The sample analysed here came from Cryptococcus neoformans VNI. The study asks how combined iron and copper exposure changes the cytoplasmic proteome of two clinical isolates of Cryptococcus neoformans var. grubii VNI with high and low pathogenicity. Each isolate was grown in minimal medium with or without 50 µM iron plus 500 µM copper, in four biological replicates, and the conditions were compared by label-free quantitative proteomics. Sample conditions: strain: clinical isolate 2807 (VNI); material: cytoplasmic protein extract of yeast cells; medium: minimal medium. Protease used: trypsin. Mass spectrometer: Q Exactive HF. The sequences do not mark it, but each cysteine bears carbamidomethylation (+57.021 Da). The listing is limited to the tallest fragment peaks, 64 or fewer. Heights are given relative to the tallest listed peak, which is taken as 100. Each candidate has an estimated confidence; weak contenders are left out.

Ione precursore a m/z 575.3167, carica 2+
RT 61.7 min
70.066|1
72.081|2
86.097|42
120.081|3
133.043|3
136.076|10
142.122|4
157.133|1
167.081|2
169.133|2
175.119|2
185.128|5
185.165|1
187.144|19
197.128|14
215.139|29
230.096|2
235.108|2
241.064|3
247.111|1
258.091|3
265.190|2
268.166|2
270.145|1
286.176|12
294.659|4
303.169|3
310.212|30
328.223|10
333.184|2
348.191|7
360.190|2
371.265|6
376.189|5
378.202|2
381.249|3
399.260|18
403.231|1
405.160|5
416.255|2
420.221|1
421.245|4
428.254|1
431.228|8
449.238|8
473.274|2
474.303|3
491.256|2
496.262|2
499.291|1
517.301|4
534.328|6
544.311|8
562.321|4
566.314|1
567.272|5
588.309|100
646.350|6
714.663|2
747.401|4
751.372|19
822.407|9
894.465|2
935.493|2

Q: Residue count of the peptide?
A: Residue count: 11.

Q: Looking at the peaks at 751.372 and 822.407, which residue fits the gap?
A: The spacing comes out at 71.035. That corresponds to alanine (A), residue mass 71.037.

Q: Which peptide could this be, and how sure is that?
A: LTLAYPASTGR 99%

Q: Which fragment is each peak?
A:
70.066 imm(P)
86.097 imm(L/I)
136.076 imm(Y)
157.133 int(LA-CO)
175.119 y1
185.128 int(LA)
187.144 a2
197.128 b2-H2O
215.139 b2
235.108 int(AY)
268.166 int(TLA-H2O)
286.176 int(TLA)
294.659 y6^2
310.212 b3-H2O
328.223 b3
333.184 y3
348.191 int(LAY)
371.265 a4
376.189 y7^2
381.249 b4-H2O
399.260 b4
420.221 y4
449.238 int(TLAY)
491.256 y5
534.328 a5
544.311 b5-H2O
562.321 b5
566.314 precursor-H2O^2
588.309 y6
751.372 y7
822.407 y8
935.493 y9
Probable co-eluting peptide: CPFTGDVSIR, 2+, precursor 576.28. Ions: b2 258.091, b3 405.160, y4 474.303, y6 646.350, y7 747.401, y8 894.465